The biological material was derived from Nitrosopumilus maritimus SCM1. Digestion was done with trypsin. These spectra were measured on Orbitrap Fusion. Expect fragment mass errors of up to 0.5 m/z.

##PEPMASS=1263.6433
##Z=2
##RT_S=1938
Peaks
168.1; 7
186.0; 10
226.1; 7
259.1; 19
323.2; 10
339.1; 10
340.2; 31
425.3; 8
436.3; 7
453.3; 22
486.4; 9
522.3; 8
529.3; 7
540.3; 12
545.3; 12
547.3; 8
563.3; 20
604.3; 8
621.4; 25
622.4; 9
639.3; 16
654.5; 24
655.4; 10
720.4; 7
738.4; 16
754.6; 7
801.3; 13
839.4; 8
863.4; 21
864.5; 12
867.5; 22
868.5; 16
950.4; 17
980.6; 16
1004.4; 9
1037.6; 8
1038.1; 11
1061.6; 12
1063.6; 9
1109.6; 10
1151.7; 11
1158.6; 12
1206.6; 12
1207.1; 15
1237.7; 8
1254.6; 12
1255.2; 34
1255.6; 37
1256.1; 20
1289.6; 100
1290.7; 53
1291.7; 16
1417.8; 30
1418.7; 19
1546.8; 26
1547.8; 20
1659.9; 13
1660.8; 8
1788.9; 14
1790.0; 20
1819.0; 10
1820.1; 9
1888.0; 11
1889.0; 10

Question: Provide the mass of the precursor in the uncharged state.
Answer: In daltons, 2525.272, from (m/z − 1.00728) × 2.

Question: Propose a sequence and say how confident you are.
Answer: NPQISVVEIEKPELSPSVMC[Carbamidomethyl]NR
How sure: 0.99
Competing matches: n/a

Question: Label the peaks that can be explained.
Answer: y11 (1289.6); y11 M+1 (1290.7); b3 (340.2); y12 (1417.8); y13 (1546.8); b6-H2O (621.4); b4 (453.3); b8 (867.5); y7 (863.4); y4-NH3 (563.3); y13 M+1 (1547.8); y12 M+1 (1418.7); y8 (950.4); b6 (639.3); b7 (738.4); b9 (980.6); y15 (1788.9); y14 (1659.9); b5 (540.3); y21^2 (1206.6); y7 M+1 (864.5); precursor-H2O^2 (1254.6); y16 (1888.0); y16 M+1 (1889.0); b3-NH3 (323.2); b10 (1109.6); y9 (1063.6); y14 M+1 (1660.8); a8 (839.4); a4 (425.3); y18^2 (1037.6); b5-H2O (522.3); b11 (1237.7); b7-H2O (720.4); b4-NH3 (436.3)

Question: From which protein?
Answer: Small ribosomal subunit protein uS3 (rps3, A9A5I9), residues 77 to 98.

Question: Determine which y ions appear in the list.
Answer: y7, y8, y9, y11, y12, y13, y14, y15, y16, y18 and y21.